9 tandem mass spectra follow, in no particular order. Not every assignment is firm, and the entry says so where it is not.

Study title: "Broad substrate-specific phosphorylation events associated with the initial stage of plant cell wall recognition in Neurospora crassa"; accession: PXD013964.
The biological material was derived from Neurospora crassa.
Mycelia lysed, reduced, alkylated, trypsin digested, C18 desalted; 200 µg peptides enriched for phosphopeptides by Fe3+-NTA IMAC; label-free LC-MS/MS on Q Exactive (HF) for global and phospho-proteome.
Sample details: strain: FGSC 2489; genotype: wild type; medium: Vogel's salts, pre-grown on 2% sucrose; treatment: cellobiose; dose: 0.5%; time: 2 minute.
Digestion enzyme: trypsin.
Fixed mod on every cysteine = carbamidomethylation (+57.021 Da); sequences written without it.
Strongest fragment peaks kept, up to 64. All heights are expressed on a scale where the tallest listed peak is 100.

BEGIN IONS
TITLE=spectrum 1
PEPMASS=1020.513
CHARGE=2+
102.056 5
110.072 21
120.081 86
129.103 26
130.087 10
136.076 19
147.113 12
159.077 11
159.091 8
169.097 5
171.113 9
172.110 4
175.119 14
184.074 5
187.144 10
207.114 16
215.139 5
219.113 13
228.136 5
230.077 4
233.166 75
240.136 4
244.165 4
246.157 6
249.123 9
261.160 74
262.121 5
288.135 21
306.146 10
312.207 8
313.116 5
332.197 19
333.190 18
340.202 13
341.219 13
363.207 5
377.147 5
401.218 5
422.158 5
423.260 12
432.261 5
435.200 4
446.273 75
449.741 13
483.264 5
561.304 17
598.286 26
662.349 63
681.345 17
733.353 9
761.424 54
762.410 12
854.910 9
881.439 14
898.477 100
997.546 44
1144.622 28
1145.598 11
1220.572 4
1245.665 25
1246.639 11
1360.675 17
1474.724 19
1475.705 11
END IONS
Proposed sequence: IFASFNDTFVHVTDLSGR(+14.02) (low, 60%)
Annotated peaks: {"110.07": "immonium H", "120.08": "immonium F", "159.08": "internal-AS", "172.11": "y1-NH3", "219.11": "internal-FA", "230.08": "internal-ND", "233.17": "a2", "246.16": "y2", "249.12": "internal-TF", "261.16": "b2", "262.12": "internal-FN", "288.14": "internal-FAS-H2O", "306.15": "internal-FAS", "332.20": "b3", "333.19": "y3", "377.15": "internal-FND", "401.22": "b4-H2O", "446.27": "y4", "561.30": "y5", "662.35": "y6", "761.42": "y7", "854.91": "y15++", "881.44": "y8-NH3", "898.48": "y8", "997.55": "y9", "1144.62": "y10", "1245.67": "y11", "1360.68": "y12", "1474.72": "y13"}

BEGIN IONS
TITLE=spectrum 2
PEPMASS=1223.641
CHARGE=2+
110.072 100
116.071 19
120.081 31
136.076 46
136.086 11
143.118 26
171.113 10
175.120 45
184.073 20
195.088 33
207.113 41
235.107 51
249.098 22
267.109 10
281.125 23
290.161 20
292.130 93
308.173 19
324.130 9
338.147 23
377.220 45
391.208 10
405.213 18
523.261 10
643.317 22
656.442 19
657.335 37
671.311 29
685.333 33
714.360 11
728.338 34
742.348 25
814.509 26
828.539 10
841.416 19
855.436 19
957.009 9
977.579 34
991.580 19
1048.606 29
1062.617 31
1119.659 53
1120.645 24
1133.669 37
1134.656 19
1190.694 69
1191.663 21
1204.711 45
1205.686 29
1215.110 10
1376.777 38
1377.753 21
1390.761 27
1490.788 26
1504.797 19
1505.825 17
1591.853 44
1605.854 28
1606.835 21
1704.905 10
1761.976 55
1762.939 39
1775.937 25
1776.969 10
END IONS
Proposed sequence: AYGIE(+14.02)HGLTNWAAAYATGLLLAR (high, 85%)
Modifications: methylation on E5
Elemental formula: C113H172N30O31
Order not shown by the fragments: A1-Y2, E5-H6, A16-A22
Annotated peaks: {"110.07": "immonium H", "136.08": "immonium Y", "143.12": "internal-GI-CO", "171.11": "internal-GI", "175.12": "y1", "195.09": "internal-HG", "207.11": "a2", "235.11": "b2", "281.13": "internal-E(+14.02)H", "292.13": "b3", "308.17": "internal-HGL", "338.15": "internal-E(+14.02)HG", "377.22": "a4", "405.21": "b4", "657.34": "a6", "685.33": "b6", "714.36": "a7", "742.35": "b7", "814.51": "y8", "855.44": "b8", "977.58": "y9", "1048.61": "y10", "1119.66": "y11", "1190.69": "y12", "1215.11": "p-NH3++", "1376.78": "y13", "1490.79": "y14", "1591.85": "y15", "1761.98": "y17"}

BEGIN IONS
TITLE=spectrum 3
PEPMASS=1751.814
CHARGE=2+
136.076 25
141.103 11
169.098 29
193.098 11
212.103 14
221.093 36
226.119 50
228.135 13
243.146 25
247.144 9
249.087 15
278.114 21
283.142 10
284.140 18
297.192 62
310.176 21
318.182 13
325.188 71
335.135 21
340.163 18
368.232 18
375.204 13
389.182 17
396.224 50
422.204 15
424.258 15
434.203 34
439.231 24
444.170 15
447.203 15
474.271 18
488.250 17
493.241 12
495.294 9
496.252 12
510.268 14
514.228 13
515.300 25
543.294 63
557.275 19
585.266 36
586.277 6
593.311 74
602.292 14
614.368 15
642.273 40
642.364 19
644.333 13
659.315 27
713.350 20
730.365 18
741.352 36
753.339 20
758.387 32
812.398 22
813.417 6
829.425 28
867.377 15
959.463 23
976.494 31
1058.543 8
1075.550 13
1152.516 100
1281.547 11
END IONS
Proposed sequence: VGYNPAGVAFVPISGFNGDNMLEPSTNCPWYK as its M+1 isotope (low, 50%) or VGYNPAGVAFVPISGFN(+0.98)GDNMLEPSTNCPWYK (very low, 30%) or VGYNPAGVAFVPISGFNGDN(+0.98)MLEPSTNCPWYK (very low, 10%)
Annotated peaks, taking the likeliest candidate: {"136.08": "immonium Y", "226.12": "internal-PAG", "228.14": "internal-AGV", "283.14": "internal-NPA", "310.18": "y2", "318.18": "internal-VAF", "325.19": "internal-PAGV", "335.14": "internal-GYN", "340.16": "internal-NPAG", "375.20": "internal-GVAF", "396.22": "internal-PAGVA", "434.20": "b4", "444.17": "internal-CPW", "447.20": "internal-PWY", "496.25": "y3", "514.23": "b5-NH3", "543.29": "internal-PAGVAF", "585.27": "b6-NH3", "593.31": "y4", "602.29": "b6", "659.32": "b7", "741.35": "b8-NH3", "753.34": "y5", "758.39": "b8", "812.40": "b9-NH3", "829.43": "b9", "867.38": "y6", "959.46": "b10-NH3", "976.49": "b10", "1058.54": "b11-NH3", "1075.55": "b11", "1152.52": "y9", "1281.55": "y10"}

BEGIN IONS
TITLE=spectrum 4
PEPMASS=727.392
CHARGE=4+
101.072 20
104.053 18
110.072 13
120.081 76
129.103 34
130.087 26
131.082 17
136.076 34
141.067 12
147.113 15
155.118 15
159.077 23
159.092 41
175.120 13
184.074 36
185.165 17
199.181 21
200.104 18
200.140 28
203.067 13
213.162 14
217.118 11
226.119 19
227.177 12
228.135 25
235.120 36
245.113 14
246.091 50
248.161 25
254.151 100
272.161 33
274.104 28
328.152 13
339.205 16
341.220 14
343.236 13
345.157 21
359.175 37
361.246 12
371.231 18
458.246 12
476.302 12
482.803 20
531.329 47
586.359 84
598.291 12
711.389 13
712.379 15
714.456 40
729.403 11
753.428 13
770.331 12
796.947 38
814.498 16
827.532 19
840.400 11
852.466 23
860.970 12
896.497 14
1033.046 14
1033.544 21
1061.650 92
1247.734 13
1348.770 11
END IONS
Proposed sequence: unassigned

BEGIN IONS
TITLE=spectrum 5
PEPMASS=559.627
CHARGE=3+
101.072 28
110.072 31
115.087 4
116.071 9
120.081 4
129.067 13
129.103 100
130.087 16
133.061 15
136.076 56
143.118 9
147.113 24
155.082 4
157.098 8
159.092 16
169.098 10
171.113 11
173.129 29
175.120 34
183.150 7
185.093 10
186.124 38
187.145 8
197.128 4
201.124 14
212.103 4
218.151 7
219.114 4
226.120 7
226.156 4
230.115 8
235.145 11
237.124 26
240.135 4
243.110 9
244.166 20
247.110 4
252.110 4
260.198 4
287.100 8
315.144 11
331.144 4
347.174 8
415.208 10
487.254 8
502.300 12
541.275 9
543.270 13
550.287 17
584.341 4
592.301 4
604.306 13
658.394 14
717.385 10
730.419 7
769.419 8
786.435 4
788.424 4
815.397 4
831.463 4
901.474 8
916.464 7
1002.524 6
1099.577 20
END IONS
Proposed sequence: GATYGKPTN(+0.98)QGVNQLK (moderate, 80%) or GATYGKPTNQ(+0.98)GVNQLK (very low, 20%)
Annotated peaks, taking the likeliest candidate: {"101.07": "a2", "129.07": "b2", "129.10": "y1-H2O", "130.09": "y1-NH3", "136.08": "immonium Y", "147.11": "y1", "212.10": "b3-H2O", "230.12": "b3", "260.20": "y2", "502.30": "y4", "550.29": "y10++", "584.34": "y5-NH3", "658.39": "y6", "769.42": "y7-NH3", "901.47": "y8", "1002.52": "y9", "1099.58": "y10"}

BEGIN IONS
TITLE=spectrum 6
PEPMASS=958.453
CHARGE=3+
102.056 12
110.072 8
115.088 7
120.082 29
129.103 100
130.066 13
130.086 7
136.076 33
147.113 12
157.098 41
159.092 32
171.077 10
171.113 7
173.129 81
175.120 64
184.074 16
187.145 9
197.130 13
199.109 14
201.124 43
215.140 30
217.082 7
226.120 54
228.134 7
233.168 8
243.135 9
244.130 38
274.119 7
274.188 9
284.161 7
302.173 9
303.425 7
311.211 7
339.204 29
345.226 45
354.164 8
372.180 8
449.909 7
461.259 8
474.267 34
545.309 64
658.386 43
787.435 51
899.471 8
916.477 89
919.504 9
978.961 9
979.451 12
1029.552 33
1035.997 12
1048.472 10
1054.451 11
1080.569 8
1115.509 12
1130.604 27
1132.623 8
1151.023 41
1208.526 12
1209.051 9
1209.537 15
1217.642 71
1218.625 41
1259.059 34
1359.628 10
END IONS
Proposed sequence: GVSITDACIDWESTVSTLEELAEAVR with a sodium ion in place of a proton (+21.982 Da) (unlocalised) (high, 90%)
Annotated peaks: {"102.06": "immonium E", "129.10": "a2", "157.10": "b2", "159.09": "immonium W", "171.11": "internal-AV", "173.13": "internal-SI-CO", "175.12": "y1", "187.15": "internal-IT-CO", "197.13": "internal-IT-H2O", "201.12": "internal-SI", "215.14": "internal-IT", "217.08": "internal-TD", "226.12": "b3-H2O", "243.14": "internal-LE", "244.13": "b3", "274.19": "y2", "284.16": "internal-SIT-H2O", "302.17": "internal-SIT", "339.20": "b4-H2O", "345.23": "y3", "354.16": "internal-LEE-H2O", "372.18": "internal-LEE", "474.27": "y4", "545.31": "y5", "658.39": "y6", "787.44": "y7", "916.48": "y8", "978.96": "y17++", "1029.55": "y9", "1054.45": "b10", "1115.51": "y19++", "1130.60": "y10", "1151.02": "y20++", "1217.64": "y11", "1259.06": "y22++"}

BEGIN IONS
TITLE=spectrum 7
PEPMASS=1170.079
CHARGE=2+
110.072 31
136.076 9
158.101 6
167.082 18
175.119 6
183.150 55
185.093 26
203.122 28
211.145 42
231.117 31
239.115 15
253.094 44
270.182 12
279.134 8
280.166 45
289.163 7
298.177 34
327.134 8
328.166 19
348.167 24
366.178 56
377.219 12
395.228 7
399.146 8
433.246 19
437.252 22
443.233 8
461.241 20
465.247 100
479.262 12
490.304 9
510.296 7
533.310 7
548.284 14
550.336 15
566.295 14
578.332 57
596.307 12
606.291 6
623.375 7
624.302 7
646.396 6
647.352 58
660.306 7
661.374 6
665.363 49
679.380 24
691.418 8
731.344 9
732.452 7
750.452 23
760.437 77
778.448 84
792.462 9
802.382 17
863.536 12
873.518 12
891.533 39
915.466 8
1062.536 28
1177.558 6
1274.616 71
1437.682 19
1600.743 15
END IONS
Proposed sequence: MVPLPSIYYPDFIAANQENR as its M+1 isotope (very high, 99%)
Modifications: none
Elemental formula: C107H160N26O31S
Order not shown by the fragments: M1-V2, L4-I7, N16-E18
Annotated peaks: {"136.08": "immonium Y", "175.12": "y1", "203.12": "a2", "231.12": "b2", "289.16": "y2", "328.17": "b3", "660.31": "y5", "731.34": "y6", "802.38": "y7", "915.47": "y8", "1062.54": "y9", "1177.56": "y10", "1274.62": "y11", "1437.68": "y12", "1600.74": "y13"}

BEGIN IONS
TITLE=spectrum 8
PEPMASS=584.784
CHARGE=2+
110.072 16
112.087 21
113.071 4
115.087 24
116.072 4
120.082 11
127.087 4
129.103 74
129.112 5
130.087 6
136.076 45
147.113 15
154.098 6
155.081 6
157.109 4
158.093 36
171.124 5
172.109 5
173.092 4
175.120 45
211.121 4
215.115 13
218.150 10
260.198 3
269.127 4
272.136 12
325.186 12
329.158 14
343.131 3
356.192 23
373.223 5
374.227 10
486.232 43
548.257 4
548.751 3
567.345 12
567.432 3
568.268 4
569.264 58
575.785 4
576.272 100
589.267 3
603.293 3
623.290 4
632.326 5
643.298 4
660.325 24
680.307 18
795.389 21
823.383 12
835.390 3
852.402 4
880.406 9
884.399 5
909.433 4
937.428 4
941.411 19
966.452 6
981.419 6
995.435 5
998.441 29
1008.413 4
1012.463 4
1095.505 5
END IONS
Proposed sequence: R(+14.02)GGGFGGGYGGGR (high, 90%)
Modifications: methylation on R1
Elemental formula: C49H73N19O15
Order not shown by the fragments: G4-F5
Annotated peaks: {"112.09": "immonium R-NH3", "120.08": "immonium F", "129.11": "immonium R", "136.08": "immonium Y", "157.11": "y1-H2O", "158.09": "y1-NH3", "175.12": "y1", "211.12": "b2-NH3", "215.12": "y2-NH3", "272.14": "y3-NH3", "329.16": "y4-NH3", "575.79": "p-H2O++", "576.27": "p-NH3++", "603.29": "b7", "623.29": "y7", "632.33": "a8", "643.30": "b8-NH3", "660.33": "b8", "680.31": "y8", "795.39": "a9", "823.38": "b9", "880.41": "b10", "884.40": "y10", "909.43": "a11", "937.43": "b11", "941.41": "y11", "981.42": "y12-NH3", "998.44": "y12"}

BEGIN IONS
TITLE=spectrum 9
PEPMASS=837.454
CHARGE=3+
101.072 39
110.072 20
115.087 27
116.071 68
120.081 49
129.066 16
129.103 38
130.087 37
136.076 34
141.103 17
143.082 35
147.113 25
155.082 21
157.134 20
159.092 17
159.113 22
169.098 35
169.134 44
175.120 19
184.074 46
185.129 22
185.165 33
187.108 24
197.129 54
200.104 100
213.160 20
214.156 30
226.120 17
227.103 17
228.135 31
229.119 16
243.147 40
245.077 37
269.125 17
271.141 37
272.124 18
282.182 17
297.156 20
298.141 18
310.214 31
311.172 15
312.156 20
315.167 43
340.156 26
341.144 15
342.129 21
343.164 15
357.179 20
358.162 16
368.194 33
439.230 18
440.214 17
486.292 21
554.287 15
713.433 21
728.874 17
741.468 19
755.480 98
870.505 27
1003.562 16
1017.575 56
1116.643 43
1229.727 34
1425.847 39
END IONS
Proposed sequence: AAGAE(+14.02)SVQIDEPVLVFDLRPE(+14.02)VK (very low, 35%) or AAGAESVQIDE(+14.02)PVLVFDLRPE(+14.02)VK (very low, 35%) or AAGAESVQID(+14.02)EPVLVFDLRPE(+14.02)VK (very low, 15%)
Annotated peaks, taking the likeliest candidate: {"101.07": "immonium Q", "115.09": "a2", "120.08": "immonium F", "129.10": "y1-H2O", "130.09": "y1-NH3", "143.08": "b2", "147.11": "y1", "200.10": "b3", "243.15": "a4", "271.14": "b4", "272.12": "internal-GAE(+14.02)", "297.16": "internal-SVQ-H2O", "310.21": "internal-PVL", "315.17": "internal-SVQ", "342.13": "internal-DEP", "343.16": "internal-AGAE(+14.02)", "357.18": "internal-QID", "358.16": "internal-IDE", "486.29": "y4", "713.43": "y12++", "755.48": "y6", "870.51": "y7", "1017.58": "y8", "1116.64": "y9", "1229.73": "y10", "1425.85": "y12"}